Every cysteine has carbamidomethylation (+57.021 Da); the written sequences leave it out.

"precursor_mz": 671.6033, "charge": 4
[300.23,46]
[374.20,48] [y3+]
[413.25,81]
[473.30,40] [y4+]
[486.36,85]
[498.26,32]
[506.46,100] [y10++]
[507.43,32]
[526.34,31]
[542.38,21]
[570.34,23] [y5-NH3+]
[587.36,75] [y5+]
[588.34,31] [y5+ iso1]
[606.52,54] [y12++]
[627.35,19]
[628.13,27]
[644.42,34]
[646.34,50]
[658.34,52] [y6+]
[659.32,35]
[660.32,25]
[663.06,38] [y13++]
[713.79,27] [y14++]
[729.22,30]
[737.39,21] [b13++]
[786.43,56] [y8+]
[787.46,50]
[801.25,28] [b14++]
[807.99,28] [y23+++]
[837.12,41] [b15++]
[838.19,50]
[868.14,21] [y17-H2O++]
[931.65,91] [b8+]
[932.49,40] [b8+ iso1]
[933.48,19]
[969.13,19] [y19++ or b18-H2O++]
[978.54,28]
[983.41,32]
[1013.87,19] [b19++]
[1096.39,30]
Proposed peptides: {"YVFTVHALPTETLEAPQGAANVQAR": "99%"}
Error: +2.8 ppm | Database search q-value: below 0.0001 | Stretches of unproven order: Y1-V2, F3-L8, P9-E11, P16-Q17, G18-A19, Q23-R25

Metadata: The sample derives from Cutibacterium granulosum DSM 20700. The protease used was trypsin. The measurements used Orbitrap Fusion Lumos as the mass spectrometer and CID for fragmentation. Fragment masses are of low resolution, good to about 0.5 m/z.